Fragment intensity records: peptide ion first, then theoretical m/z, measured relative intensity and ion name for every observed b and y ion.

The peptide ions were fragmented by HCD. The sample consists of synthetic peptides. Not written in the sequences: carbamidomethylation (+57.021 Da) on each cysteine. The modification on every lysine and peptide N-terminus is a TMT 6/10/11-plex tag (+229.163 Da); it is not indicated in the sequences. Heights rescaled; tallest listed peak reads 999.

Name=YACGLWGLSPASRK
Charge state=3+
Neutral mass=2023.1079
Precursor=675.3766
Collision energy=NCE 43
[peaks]
376.276 | 999 [y1]
393.234 | 829 [b1]
394.253 | 310 [y5 2+]
437.769 | 90 [y6 2+]
464.271 | 490 [b2]
494.311 | 50 [y7 2+]
522.822 | 100 [y8 2+]
532.377 | 40 [y2]
615.861 | 140 [y9 2+]
619.409 | 40 [y3]
624.301 | 320 [b3]
672.404 | 40 [y10 2+]
681.323 | 929 [b4]
690.446 | 30 [y4]
700.914 | 30 [y11 2+]
780.930 | 70 [y12 2+]
787.499 | 300 [y5]
794.407 | 749 [b5]
816.448 | 90 [y13 2+]
874.531 | 240 [y6]
980.486 | 120 [b6]
987.615 | 70 [y7]
1037.508 | 230 [b7]
1044.636 | 290 [y8]
1230.716 | 130 [y9]
1400.821 | 40 [y11]
$$$$

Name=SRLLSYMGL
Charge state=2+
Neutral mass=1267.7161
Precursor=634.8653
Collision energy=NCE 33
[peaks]
132.102 | 120 [y1]
189.123 | 380 [y2]
317.202 | 20 [b1]
320.164 | 210 [y3]
350.239 | 100 [b4 2+]
393.755 | 160 [b5 2+]
473.303 | 70 [b2]
475.287 | 500 [b6 2+]
483.227 | 20 [y4]
540.807 | 999 [b7 2+]
569.318 | 769 [b8 2+]
570.259 | 10 [y5]
586.387 | 30 [b3]
699.471 | 60 [b4]
786.503 | 70 [b5]
949.567 | 230 [b6]
952.528 | 20 [y8]
1080.607 | 140 [b7]
1137.629 | 70 [b8]
$$$$

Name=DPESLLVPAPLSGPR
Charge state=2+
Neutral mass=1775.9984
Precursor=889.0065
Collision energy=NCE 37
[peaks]
175.119 | 50 [y1]
272.172 | 40 [y2]
329.193 | 40 [y3]
345.197 | 999 [b1]
416.225 | 30 [y4]
442.250 | 20 [b2]
571.292 | 140 [b3]
626.362 | 80 [y6]
658.325 | 160 [b4]
697.399 | 30 [y7]
771.409 | 280 [b5]
794.452 | 669 [y8]
884.493 | 440 [b6]
893.520 | 200 [y9]
983.561 | 350 [b7]
1006.604 | 190 [y10]
1119.688 | 90 [y11]
1151.651 | 60 [b9]
1206.720 | 180 [y12]
1335.763 | 40 [y13]
1432.816 | 879 [y14]
1602.894 | 30 [b14]
$$$$

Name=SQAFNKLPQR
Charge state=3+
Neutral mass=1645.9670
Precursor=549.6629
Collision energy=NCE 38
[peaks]
175.119 | 749 [y1]
303.178 | 30 [y2]
317.202 | 150 [b1]
400.230 | 390 [y3]
435.790 | 30 [y5 2+]
445.261 | 190 [b2]
492.811 | 60 [y6 2+]
513.314 | 110 [y4]
516.298 | 270 [b3]
566.345 | 70 [y7 2+]
567.837 | 999 [b6 2+]
601.864 | 140 [y8 2+]
624.379 | 759 [b7 2+]
663.366 | 90 [b4]
665.893 | 120 [y9 2+]
672.906 | 20 [b8 2+]
736.935 | 350 [b9 2+]
777.409 | 60 [b5]
870.572 | 20 [y5]
984.615 | 20 [y6]
1131.684 | 10 [y7]
1202.721 | 10 [y8]
$$$$

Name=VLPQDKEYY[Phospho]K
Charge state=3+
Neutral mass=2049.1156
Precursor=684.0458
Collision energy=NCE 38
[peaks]
329.239 | 999 [b1]
376.276 | 200 [y1]
442.323 | 939 [b2]
570.363 | 100 [b6 2+]
619.305 | 90 [y2]
634.838 | 609 [y5 2+]
667.434 | 40 [b4]
692.352 | 80 [y6 2+]
716.416 | 80 [b8 2+]
804.907 | 490 [y8 2+]
837.931 | 20 [b9 2+]
861.449 | 190 [y9 2+]
$$$$

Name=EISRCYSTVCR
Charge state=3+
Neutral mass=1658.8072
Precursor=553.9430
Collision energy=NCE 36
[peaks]
175.119 | 999 [y1]
335.150 | 222 [y2]
358.219 | 444 [b4 2+]
359.213 | 333 [b1]
434.218 | 222 [y3]
438.234 | 111 [b5 2+]
472.297 | 333 [b2]
535.266 | 444 [y4]
559.329 | 222 [b3]
563.282 | 222 [b7 2+]
613.805 | 777 [b8 2+]
622.298 | 888 [y5]
651.308 | 444 [y10 2+]
663.340 | 666 [b9 2+]
743.355 | 444 [b10 2+]
785.361 | 444 [y6]
945.392 | 444 [y7]
$$$$